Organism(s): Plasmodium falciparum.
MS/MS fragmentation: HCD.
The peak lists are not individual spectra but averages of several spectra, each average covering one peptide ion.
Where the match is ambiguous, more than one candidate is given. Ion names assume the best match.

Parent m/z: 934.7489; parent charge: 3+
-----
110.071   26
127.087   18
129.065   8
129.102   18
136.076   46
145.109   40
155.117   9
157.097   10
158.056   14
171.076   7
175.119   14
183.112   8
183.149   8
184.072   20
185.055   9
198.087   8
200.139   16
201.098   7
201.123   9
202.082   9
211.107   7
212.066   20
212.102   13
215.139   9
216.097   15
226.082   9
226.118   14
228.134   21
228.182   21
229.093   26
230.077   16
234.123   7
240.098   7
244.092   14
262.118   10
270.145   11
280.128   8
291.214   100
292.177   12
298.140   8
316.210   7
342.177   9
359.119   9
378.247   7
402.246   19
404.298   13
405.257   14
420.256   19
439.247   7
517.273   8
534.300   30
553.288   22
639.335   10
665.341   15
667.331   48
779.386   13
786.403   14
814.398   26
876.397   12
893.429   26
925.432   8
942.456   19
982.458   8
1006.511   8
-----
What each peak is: y1 (291.214), y2 (420.256), y3 (534.300), y4 (665.341), y5 (779.386), y6 (893.429), y7 (1006.511), b1 (292.177), b2 (439.247), b3 (553.288), b4 (667.331), b5 (814.398), b6 (942.456), y2-H2O (402.246), y3-NH3 (517.273), y6-NH3 (876.397), b6-NH3 (925.432), a4 (639.335), a5 (786.403), int(INN) (342.177), int(DNE) (359.119), tag ion (145.109)
Call: [iTRAQ4plex]-FFNNFQTDS[Phospho]IDNEINNMNEK[iTRAQ4plex] (prob. 0.70); or [iTRAQ4plex]-FFNNFQT[Phospho]DSIDNEINNMNEK[iTRAQ4plex] (prob. 0.30)
The fragments leave the site open.